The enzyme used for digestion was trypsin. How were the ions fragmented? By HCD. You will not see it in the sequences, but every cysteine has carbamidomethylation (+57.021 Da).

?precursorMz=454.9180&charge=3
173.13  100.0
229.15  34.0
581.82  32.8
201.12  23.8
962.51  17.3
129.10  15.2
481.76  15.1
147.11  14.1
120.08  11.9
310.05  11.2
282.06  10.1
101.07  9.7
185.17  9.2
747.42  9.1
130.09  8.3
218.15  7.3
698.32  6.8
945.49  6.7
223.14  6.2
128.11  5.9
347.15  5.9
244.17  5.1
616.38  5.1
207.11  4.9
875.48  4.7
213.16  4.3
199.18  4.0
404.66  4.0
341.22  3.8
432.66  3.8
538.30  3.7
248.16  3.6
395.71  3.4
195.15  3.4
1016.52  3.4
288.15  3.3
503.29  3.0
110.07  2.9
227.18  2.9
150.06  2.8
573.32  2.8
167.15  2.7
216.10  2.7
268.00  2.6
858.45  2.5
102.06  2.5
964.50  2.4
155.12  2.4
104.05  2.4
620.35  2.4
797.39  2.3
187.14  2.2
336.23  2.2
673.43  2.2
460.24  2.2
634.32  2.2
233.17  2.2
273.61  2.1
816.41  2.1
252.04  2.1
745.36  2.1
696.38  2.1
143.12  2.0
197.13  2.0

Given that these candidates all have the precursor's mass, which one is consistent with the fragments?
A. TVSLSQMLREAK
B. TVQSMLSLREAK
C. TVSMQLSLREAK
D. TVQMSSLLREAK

TVSLSQMLREAK, choice A.

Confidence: high
Annotation: 101.07 (imm(Q)); 102.06 (imm(E)); 104.05 (imm(M)); 129.10 (y1-18); 130.09 (y1-17); 147.11 (y1); 173.13 (a2); 201.12 (b2); 216.10 (internal-SQ); 218.15 (y2); 288.15 (b3); 481.76 (y8^2); 503.29 (y4); 538.30 (y9^2); 581.82 (y10^2); 616.38 (y5); 747.42 (y6); 858.45 (y7-17); 875.48 (y7); 945.49 (y8-17); 962.51 (y8)